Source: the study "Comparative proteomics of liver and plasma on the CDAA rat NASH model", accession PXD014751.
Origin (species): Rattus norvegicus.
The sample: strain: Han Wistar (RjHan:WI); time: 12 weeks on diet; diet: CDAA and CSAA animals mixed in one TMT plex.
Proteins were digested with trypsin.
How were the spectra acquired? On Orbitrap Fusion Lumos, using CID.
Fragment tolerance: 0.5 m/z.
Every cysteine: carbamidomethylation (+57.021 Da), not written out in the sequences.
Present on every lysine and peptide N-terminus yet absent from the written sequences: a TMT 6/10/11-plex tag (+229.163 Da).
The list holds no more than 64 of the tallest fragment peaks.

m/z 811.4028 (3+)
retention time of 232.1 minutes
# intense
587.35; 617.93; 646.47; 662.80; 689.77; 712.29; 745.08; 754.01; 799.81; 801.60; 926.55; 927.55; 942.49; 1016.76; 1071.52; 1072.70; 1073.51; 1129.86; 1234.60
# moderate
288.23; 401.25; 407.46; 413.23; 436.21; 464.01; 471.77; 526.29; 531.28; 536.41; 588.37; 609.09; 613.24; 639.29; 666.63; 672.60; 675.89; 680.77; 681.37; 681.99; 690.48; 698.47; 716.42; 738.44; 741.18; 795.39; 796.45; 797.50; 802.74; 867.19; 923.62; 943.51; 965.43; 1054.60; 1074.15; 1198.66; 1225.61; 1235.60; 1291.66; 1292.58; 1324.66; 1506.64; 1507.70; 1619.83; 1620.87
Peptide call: TYDEGFEYGSQLPEWLLR
How sure: very high
Next best: nothing close
Modifications: only the fixed ones
Calculated mass: 2431.1899 Da
Precursor error: -1.4 ppm
Explained intensity: 72%
Backbone bonds with an ion: 14 of 17
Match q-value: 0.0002
Protein match: 24-hydroxycholesterol 7-alpha-hydroxylase (Cyp39a1, A6JJ27)
Species: Rattus norvegicus
Interpreted peaks: b7 at 1071.52, b9(2+) at 646.47, y7 at 926.55, b7 13C at 1072.70, y4 at 587.35, b17(2+) at 1129.86, b8(2+) at 617.93, b11-H2O(2+) at 745.08, b8 at 1234.60, b10(2+) at 689.77, b15(2+) at 1016.76, y7 13C at 927.55, b12-H2O(2+) at 801.60, b11(2+) at 754.01, b6 at 942.49, b5 at 795.39, y11(2+) at 681.37, b8 13C at 1235.60, y3 at 401.25, y4 13C at 588.37, b7(2+) at 536.41, b12 or y13-H2O at 1619.83, b6 13C at 943.51, y8 at 1054.60, y7(2+) at 464.01, b10-H2O(2+) at 680.77, b4 at 738.44, b11 at 1506.64, b11 13C at 1507.70, y2 at 288.23, y10 at 1198.66, b9 at 1291.66, y5-H2O at 698.47, b14(2+) at 923.62, y6(2+) at 407.46, b6(2+) at 471.77, b9 13C at 1292.58, y5 at 716.42